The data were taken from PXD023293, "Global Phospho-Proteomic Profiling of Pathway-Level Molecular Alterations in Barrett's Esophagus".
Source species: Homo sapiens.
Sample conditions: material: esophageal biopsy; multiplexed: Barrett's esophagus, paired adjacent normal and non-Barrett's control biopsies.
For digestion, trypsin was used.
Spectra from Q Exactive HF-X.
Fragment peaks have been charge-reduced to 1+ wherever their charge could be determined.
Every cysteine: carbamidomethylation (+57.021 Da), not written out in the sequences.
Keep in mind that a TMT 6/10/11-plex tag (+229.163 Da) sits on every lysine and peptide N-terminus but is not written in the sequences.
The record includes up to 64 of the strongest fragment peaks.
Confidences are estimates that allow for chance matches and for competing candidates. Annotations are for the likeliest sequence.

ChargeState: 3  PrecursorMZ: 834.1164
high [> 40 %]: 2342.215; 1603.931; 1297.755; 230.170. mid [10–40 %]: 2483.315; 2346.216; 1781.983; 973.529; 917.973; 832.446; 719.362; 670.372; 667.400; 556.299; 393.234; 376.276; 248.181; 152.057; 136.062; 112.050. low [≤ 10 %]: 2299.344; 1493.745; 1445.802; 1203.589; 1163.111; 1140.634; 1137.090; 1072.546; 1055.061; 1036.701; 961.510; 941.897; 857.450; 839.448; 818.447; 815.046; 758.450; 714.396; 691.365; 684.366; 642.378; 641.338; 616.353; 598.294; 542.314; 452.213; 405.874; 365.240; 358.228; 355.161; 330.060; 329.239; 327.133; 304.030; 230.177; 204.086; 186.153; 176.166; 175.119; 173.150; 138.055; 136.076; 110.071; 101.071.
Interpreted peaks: Imm-Q = 101.07 | Imm-Y = 136.08 | cleaved tag = 230.17 | a1 = 365.24 | y1 = 376.28 | b1 = 393.23 | b2 = 556.30 | y3 = 667.40 | a3 = 691.37 | b3 = 719.36 | b4 = 832.45 | y5 = 839.45 | b7 = 1203.59 | y7 = 1297.76 | y11 = 1781.98
Peptide call: YYYIQQDTKGDYQK
Confidence: secure
Chemical formula: C107[13C]12H177N22[15N]3O33; Mass error: +0.8 ppm; Bonds covered: 8 of 13; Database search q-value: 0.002